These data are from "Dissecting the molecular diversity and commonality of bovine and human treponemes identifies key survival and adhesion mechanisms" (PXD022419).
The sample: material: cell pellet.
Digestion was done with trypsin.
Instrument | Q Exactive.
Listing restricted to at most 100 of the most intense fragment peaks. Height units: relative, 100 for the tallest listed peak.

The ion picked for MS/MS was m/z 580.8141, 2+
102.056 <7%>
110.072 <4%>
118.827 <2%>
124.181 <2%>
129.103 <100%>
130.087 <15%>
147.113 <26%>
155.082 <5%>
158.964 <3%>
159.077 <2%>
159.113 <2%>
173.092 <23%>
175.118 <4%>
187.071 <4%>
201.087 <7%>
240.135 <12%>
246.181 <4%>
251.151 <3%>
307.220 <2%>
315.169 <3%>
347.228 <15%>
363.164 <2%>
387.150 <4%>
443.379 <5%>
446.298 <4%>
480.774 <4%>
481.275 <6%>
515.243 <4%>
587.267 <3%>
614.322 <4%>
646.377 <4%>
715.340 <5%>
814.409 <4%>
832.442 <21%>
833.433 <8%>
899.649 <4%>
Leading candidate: AEKGEEAVTVK
Chance of being right: 99%
Modified residues: none
Chemical formula: C49H85N13O19
Theoretical neutral mass: 1159.6085 Da
Error: +4.5 ppm
Explained intensity: 75%
Measured neutral mass: 1159.614 Da
Fragment matches: {"y_1": 147.113, "y_2": 246.181, "y_3": 347.228, "y_4": 446.298, "y_6": 646.377, "y_8": 832.442, "y_9 2+": 480.774, "b_2": 201.087, "b_5": 515.243, "y_1-H2O": 129.103, "y_1-NH3": 130.087, "a_2": 173.092, "GE-CO internal": 159.077, "GE internal": 187.071, "EKG internal": 315.169, "GEEA internal": 387.150, "immonium E": 102.056}